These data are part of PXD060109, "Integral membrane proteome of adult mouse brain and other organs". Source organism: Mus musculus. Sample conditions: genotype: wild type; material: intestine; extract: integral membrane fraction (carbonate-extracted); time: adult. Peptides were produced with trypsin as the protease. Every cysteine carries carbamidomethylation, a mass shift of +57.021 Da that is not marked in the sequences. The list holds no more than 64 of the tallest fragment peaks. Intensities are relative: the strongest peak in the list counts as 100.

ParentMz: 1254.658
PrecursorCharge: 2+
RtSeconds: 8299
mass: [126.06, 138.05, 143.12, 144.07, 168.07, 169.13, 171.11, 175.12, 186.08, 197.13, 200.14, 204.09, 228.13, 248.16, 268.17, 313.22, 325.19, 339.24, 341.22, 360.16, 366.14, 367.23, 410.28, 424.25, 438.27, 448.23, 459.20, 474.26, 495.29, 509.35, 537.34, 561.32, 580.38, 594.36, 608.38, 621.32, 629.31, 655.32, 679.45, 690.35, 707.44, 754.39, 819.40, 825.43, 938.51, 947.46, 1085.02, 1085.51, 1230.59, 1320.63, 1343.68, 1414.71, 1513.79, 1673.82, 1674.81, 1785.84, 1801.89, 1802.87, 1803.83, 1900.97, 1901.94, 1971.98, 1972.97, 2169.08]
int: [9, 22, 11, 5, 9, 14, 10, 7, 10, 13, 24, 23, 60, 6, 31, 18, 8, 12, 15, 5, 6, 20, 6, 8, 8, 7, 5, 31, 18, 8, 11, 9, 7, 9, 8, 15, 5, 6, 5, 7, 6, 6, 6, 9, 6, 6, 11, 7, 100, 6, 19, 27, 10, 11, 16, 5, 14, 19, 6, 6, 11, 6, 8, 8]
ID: GIGLPVAVQCVALPWQEELCLR (confidence 0.99)
Theoretical neutral mass: 2507.3029 Da | Bond coverage: 18 of 21 | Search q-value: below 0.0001 | From protein: Fatty-acid amide hydrolase 1 (Faah, O08914) | Residues: 542-563 | Protein's organism: Mus musculus | Neutral mass: 2507.301 Da | Order not fixed by the main ion series: G1-I2, P14-W15, C20-L21
Fragment ions: y9 1230.59; b3 228.13; internal-GLP 268.17; y11 1414.71; a3 200.14; internal-GLPV 367.23; y10 1343.68; internal-PVAVQ 495.29; a4 313.22; y13 iso1 1674.81; b4 341.22; internal-PV-CO 169.13; internal-PV 197.13; y13 1673.82; a2 143.12; b6 537.34; y12 1513.79; b2 171.11; y4 561.32; b7 608.38; a6 509.35; b5 438.27; y1 175.12; y3 448.23; y5 690.35; a7 580.38; b8 707.44; y16 1971.98; internal-PVAVQC 655.32; y6 819.40; y7 947.46; internal-AVQC 459.20; a8 679.45